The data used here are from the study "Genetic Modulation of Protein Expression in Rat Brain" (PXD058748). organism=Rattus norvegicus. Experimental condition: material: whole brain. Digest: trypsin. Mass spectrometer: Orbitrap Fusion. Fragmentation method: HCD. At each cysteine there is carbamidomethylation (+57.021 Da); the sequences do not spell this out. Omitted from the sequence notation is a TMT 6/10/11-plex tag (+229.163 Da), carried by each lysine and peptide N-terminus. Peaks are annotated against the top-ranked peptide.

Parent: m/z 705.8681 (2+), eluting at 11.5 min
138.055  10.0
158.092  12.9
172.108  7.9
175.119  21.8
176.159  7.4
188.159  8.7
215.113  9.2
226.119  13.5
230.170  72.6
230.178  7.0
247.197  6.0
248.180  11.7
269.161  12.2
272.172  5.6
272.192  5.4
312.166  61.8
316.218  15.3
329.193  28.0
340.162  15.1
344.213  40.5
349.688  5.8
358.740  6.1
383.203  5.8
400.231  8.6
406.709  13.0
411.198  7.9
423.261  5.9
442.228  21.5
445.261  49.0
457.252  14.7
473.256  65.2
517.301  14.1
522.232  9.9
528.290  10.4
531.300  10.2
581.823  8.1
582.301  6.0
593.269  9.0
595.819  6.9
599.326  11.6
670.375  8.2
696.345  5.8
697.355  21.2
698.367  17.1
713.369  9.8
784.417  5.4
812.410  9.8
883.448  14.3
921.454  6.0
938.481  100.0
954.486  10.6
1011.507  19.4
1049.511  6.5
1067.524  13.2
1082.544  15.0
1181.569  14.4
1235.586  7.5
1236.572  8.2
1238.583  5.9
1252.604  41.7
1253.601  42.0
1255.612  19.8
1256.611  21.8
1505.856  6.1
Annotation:
175.12  y1 +R
329.19  y3 +PG
400.23  y4 +A
457.25  y5 +G
528.29  y6 +A
599.33  y7 +A
713.37  y8 +N
938.48  y10 +PQ
1067.52  y11 +E
344.21  b1 +N
473.26  b2 +E
698.37  b4 +PQ
812.41  b5 +N
883.45  b6 +A
954.49  b7 +A
1011.51  b8 +G
1082.54  b9 +A
158.09  y1-NH3
215.11  y2-NH3
312.17  y3-NH3
383.20  y4-NH3
582.30  y7-NH3
696.35  y8-NH3
921.45  y10-NH3
1049.51  y11-H2O
316.22  a1
445.26  a2
670.38  a4
784.42  a5
697.36  precursor-NH3²⁺
226.12  PQ internal
340.16  PQN internal
411.20  PQNA internal
230.17  whole tag
Proposed peptide: NEPQNAAGAPGR - 99%
Molecular formula: C55[13C]4H96N19[15N]O20
Stretches of unproven order: P3-Q4, P10-G11